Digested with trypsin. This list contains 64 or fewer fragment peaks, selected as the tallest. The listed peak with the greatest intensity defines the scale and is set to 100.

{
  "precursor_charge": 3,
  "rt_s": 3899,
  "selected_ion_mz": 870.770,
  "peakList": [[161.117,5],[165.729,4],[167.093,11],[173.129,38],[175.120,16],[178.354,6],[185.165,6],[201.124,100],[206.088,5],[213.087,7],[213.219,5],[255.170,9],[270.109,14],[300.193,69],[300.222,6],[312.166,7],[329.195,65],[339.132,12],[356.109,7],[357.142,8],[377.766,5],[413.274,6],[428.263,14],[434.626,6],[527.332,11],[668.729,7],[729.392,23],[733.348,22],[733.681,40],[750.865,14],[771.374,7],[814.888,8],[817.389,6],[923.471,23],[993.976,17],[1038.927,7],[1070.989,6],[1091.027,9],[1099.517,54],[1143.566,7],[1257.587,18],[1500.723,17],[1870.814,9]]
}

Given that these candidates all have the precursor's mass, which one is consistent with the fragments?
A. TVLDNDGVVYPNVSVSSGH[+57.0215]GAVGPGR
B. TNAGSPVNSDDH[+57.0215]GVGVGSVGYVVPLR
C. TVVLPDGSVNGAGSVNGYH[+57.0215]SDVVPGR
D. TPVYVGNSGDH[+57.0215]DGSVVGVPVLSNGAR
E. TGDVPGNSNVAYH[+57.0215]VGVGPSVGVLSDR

Candidate C. Count of matched b and y ions: 3 for A, 1 for B, 14 for C, 1 for D and 1 for E.

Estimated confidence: fairly confident, 90%
Peak identities:
- a2, 173.129
- y1, 175.120
- b2, 201.124
- int PD, 213.087
- int PDG, 270.109
- b3, 300.193
- y3-NH3, 312.166
- y3, 329.195
- int PDGS, 357.142
- b4, 413.274
- y4, 428.263
- y5, 527.332
- y7, 729.392
- y14(2+), 750.865
- y16(2+), 814.888
- y8, 923.471
- y22(2+), 1099.517
- y10, 1143.566
- y14, 1500.723